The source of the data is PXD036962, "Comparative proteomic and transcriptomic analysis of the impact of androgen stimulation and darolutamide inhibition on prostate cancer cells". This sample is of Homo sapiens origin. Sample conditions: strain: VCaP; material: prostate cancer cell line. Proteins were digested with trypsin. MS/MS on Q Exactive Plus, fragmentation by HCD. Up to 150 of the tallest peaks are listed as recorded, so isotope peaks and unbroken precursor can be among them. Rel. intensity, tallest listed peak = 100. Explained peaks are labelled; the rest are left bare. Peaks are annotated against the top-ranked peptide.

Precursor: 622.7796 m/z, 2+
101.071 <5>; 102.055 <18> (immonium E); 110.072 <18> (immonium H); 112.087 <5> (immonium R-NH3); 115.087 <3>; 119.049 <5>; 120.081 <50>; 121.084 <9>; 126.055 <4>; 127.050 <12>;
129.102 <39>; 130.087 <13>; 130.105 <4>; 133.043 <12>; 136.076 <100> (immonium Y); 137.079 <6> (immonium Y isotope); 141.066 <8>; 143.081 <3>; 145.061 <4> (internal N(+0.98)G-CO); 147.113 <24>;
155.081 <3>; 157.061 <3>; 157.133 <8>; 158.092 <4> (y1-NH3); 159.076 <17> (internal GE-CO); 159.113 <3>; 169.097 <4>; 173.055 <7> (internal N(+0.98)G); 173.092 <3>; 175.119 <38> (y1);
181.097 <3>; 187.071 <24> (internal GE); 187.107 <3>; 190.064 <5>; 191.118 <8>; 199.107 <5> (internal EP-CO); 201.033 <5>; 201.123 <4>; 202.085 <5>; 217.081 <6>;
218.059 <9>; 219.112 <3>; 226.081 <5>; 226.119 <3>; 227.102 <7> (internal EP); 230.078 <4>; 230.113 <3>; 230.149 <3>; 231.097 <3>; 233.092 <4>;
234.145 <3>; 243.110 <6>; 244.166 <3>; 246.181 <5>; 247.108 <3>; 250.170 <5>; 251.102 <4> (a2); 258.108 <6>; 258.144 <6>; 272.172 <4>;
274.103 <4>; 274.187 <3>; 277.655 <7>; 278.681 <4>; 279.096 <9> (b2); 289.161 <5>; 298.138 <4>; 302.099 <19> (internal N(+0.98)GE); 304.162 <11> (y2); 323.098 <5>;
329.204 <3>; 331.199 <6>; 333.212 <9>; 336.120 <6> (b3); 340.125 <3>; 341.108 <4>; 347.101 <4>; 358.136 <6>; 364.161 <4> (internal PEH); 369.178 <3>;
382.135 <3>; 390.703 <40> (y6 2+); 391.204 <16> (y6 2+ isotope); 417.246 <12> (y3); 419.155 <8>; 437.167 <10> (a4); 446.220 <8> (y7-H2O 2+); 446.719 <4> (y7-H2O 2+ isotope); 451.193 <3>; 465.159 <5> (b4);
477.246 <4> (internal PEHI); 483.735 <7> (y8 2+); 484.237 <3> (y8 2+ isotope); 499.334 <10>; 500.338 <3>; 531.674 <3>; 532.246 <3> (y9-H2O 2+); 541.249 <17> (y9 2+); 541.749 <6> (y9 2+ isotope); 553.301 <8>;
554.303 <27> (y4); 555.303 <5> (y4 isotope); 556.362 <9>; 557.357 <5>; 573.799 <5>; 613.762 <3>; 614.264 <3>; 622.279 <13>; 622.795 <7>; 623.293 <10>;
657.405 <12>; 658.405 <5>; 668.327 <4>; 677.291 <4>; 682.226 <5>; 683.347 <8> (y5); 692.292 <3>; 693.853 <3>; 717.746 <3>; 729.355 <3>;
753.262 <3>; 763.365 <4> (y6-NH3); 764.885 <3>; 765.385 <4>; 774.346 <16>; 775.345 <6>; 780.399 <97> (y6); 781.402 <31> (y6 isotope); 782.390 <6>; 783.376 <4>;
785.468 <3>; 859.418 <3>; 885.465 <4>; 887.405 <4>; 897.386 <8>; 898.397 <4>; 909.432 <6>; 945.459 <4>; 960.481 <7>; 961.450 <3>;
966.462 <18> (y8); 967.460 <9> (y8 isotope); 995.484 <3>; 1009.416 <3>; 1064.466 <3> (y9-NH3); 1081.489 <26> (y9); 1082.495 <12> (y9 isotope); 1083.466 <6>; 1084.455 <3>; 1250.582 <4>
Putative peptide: YN(+0.98)GEPEHIER, probability 0.99
Mods: deamidation on N2
Formula: C53H77N15O20
Theoretical neutral mass: 1243.5469 Da
Matched intensity: 52%
Protein: Delta(14)-sterol reductase LBR (LBR, Q14739)
Residues the ladder does not order: none